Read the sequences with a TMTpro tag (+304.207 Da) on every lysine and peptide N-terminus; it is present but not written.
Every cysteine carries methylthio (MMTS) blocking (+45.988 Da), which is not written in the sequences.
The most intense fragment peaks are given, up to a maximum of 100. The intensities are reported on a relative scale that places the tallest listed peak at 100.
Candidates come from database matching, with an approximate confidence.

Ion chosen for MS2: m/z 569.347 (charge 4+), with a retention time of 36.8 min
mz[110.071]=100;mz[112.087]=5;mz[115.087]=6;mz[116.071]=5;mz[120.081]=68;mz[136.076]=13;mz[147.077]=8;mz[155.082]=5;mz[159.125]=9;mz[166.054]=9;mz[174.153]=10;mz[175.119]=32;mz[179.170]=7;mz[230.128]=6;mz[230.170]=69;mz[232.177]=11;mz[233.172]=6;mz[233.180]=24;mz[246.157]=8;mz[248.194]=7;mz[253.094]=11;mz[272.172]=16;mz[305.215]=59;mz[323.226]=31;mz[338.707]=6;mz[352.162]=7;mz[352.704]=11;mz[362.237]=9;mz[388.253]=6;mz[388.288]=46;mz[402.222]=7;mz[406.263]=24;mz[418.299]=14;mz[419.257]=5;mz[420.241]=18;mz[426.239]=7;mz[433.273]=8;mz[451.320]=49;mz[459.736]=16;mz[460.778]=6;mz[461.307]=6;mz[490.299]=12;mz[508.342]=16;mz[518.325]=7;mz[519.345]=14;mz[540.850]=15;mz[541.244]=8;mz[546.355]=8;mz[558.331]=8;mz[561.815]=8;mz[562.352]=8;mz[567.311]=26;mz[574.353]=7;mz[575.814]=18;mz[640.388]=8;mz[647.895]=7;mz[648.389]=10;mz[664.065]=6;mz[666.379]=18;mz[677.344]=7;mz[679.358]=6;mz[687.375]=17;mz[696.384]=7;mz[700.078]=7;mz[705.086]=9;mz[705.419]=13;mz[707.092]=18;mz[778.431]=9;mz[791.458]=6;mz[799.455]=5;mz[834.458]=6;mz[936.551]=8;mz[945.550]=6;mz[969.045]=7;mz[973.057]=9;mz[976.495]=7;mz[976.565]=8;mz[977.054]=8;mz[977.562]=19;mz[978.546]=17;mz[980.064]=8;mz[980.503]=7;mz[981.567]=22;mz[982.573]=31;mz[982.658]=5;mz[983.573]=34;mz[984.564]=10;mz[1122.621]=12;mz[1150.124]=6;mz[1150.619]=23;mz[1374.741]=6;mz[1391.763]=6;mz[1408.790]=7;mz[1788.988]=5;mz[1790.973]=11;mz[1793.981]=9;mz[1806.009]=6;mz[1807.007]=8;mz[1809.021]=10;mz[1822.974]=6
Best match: RNEFLGELQKK (almost certain, 98%)
Chemical formula: C84[13C]21H175N21[15N]6O27
Calculated mass: 2273.3677 Da
Intensity explained: 21%
Bond coverage: 5 of 10
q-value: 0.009
Order taken from the database: R1-E3, L5-E7, L8-Q9
Assignments: Imm-R-NH3 112.087; Imm-F 120.081; tag ion 305.215; b(3)^2 352.704; b(4)^2 426.239; y(1) 451.320; b(2)-NH3 558.331; b(7)^2 575.814; b(3)-NH3 687.375; b(9)^2 696.384; a(7) 1122.621; b(7) 1150.619; b(9)-NH3 1374.741; b(9) 1391.763

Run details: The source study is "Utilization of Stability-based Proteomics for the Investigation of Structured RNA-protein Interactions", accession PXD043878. The specimen is from Homo sapiens. The sample: strain: LNCaP; material: nuclear lysate. The peptides result from digestion with trypsin. Fragmentation was carried out by HCD, with Orbitrap Exploris 480 as the instrument.